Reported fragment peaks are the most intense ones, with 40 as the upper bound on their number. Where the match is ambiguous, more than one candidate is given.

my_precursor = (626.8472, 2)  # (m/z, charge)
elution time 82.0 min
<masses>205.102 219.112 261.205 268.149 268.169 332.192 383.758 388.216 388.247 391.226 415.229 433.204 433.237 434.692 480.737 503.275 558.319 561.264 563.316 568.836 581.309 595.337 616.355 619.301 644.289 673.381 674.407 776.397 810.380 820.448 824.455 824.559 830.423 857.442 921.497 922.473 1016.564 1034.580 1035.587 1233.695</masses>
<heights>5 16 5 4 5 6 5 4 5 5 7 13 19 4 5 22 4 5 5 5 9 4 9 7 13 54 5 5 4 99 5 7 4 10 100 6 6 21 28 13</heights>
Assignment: FALTFGLDQLK (prob. 90%); alternatively FALTFGLDQIK (prob. 10%)
PTMs: none
Formula: C60H93N13O16
Theoretical neutral mass: 1251.6863 Da
Error: -5.2 ppm
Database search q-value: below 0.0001
Stretches of unproven order: F1-A2, Q9-K11
Peak identities for the first candidate:
- y3, 388.247
- y4, 503.275
- y5, 616.355
- y6, 673.381
- y7, 820.448
- y8, 921.497
- y9, 1034.580
- b2, 219.112
- b3, 332.192
- b4, 433.237
- y9-H2O, 1016.564
- b4-H2O, 415.229
- int FGLD, 433.204

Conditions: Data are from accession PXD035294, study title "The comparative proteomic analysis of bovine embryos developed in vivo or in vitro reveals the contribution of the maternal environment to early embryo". The material is from Bos taurus. The study compares the proteome of bovine embryos developed in vivo (recovered from superovulated, inseminated donors) with embryos produced in vitro, to assess the maternal contribution to early development. Pools of 4 grade-1 embryos at five stages (4-6 cell, 8-12 cell, morula, compact morula, blastocyst) were analysed by label-free quantitative nanoLC-MS/MS, with 3-4 pools per origin and stage. Cleaved with trypsin. Measured on timsTOF.